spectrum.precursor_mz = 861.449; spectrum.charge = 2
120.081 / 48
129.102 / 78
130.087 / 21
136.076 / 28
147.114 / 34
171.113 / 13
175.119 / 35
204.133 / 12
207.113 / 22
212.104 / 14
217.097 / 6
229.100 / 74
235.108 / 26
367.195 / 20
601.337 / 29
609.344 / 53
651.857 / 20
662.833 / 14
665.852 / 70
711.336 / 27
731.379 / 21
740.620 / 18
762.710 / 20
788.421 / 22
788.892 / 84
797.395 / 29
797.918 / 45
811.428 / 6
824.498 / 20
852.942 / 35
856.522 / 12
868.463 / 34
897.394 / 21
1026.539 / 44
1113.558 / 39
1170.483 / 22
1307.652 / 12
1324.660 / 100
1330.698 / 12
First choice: LGLNPNSGTGTTPLHSR
Match confidence: secure
Bonds covered: 6 of 16
Ion assignments: 171.11 is b2; 175.12 is y1; 662.83 is y13++; 711.34 is y14-NH3++; 852.94 is prec-NH3++; 868.46 is y8; 1026.54 is y10; 1113.56 is b12; 1324.66 is y13

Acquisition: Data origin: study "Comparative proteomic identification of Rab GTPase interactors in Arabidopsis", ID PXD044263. The sample was taken from Arabidopsis thaliana. Protease: trypsin. Data were collected on Q Exactive.